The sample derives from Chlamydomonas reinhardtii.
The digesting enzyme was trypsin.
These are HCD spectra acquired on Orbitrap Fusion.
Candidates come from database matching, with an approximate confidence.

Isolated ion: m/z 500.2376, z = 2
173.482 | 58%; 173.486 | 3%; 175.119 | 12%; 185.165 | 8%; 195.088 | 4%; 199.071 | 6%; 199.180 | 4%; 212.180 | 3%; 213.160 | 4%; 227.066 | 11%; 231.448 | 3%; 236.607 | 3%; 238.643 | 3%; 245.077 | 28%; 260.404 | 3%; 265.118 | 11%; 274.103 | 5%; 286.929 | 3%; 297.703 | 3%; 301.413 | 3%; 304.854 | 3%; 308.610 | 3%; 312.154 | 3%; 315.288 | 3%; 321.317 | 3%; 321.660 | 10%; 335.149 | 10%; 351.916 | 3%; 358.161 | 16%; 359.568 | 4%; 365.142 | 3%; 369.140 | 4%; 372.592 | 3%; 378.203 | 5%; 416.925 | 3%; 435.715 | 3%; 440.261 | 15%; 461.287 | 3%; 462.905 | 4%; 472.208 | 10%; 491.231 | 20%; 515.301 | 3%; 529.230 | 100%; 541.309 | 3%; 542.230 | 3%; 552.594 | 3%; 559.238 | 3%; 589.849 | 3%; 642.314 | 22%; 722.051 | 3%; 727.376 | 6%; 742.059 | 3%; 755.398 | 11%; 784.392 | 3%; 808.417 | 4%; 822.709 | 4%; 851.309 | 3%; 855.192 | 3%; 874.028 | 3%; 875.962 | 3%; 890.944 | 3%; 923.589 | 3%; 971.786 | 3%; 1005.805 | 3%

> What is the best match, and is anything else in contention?
EDLIGHC[+57.0215]R (near certain)

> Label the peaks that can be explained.
y4 at 529.230; b2 at 245.077; y5 at 642.314; p-H2O^2 at 491.231; b3 at 358.161; y1 at 175.119; b2-H2O at 227.066; y6 at 755.398; y4^2 at 265.118; y5^2 at 321.660; y2 at 335.149; y3 at 472.208; y6^2 at 378.203; int GH at 195.088; y7^2 at 435.715